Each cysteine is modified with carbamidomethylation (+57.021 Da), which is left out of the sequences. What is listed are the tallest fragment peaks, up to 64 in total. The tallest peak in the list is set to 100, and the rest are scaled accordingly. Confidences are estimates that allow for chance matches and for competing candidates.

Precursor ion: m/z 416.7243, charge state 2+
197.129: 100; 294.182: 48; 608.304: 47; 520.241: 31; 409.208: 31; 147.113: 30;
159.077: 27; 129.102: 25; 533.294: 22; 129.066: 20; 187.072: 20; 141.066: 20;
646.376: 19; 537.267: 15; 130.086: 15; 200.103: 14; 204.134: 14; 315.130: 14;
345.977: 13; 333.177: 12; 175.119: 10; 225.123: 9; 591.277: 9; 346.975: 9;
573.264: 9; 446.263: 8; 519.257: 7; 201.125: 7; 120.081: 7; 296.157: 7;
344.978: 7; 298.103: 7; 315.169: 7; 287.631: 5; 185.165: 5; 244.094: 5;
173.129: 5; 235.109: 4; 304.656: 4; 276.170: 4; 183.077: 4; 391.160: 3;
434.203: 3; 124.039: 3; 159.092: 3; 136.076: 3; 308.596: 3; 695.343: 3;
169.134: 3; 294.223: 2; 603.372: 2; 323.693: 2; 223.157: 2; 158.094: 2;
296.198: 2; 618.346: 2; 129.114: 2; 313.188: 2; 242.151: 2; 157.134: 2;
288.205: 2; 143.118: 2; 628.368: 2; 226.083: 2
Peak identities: 147.113 [y1 +K] | 204.134 [y2 +G] | 333.177 [y3 +E] | 446.263 [y4 +I] | 533.294 [y5 +S] | 646.376 [y6 +L] | 323.693 [y6++] | 187.072 [b2 +GE] | 129.102 [y1-H2O] | 130.086 [y1-NH3] | 315.169 [y3-H2O] | 628.368 [y6-H2O] | 159.077 [a2]
Potential peptides:
  GELSIEGK, probability 99%
Modifications: none
Calculated mass: 831.4338 Da
Precursor error: +0.3 ppm
Protein match: Apolipoprotein Ba (apoba, A0A8C4DSJ0)
Residues: 1674-1681
Species: Dicentrarchus labrax
Precursor neutral mass: 831.434 Da

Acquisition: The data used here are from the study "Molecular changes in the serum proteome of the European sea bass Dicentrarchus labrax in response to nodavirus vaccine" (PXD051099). Origin (species): Dicentrarchus labrax. Serum proteins run briefly into SDS-PAGE, excised as a single band, trypsin digested; peptides separated by reverse-phase nanoLC (Vanquish Neo) and analysed label-free on an Orbitrap Exploris 480. The sample: material: blood serum. enzyme=trypsin. Recorded on Orbitrap Exploris 480.